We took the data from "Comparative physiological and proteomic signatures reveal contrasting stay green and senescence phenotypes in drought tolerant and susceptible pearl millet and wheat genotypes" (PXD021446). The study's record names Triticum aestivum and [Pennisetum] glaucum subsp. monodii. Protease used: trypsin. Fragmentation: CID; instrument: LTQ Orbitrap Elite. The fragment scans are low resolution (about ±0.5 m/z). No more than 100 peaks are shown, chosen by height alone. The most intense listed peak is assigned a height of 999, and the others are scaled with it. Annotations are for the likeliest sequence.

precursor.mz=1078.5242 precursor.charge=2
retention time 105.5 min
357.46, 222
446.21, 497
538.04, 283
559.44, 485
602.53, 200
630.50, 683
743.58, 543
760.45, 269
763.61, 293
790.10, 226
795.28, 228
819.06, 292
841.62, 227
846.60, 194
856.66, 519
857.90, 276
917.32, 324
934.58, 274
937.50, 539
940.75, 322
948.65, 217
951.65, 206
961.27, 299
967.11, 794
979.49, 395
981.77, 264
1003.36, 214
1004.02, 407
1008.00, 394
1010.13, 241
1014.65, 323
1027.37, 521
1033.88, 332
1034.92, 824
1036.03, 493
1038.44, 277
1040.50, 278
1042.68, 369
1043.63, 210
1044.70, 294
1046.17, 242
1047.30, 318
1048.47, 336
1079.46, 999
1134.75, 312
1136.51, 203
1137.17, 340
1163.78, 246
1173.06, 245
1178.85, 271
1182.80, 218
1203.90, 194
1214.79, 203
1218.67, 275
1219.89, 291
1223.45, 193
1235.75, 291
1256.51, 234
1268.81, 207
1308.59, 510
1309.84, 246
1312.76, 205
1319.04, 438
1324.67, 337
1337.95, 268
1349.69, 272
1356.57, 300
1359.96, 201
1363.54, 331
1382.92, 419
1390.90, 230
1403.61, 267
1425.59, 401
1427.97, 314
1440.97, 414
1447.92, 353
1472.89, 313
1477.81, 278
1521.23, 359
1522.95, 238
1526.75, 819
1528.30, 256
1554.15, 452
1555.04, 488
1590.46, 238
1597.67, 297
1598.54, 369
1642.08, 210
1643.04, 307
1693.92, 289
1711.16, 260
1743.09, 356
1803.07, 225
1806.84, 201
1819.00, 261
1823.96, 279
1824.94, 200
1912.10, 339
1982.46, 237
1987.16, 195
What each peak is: 1526.75: b15; 630.50: y6; 743.58: y7; 937.50: b10; 856.66: y8; 1555.04: y14; 559.44: y5; 1382.92: y12; 1743.09: y16; 1219.89: y11; 1823.96: b18; 1642.08: y15; 602.53: b7; 1824.94: b18 isotope
Call: AVAGDTSGDYESM[Oxidation]LLALLGKE, high
PTMs: oxidation on M13
Calculated monoisotopic mass: 2155.0355 Da
Precursor error: -0.8 ppm
Share of listed intensity explained: 18%
Backbone bonds with an ion: 10 of 20
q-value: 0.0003
Precursor neutral mass: 2155.034 Da
Residues whose order the peaks leave open: A1-D5, G8-D9, E11-M13, G19-E21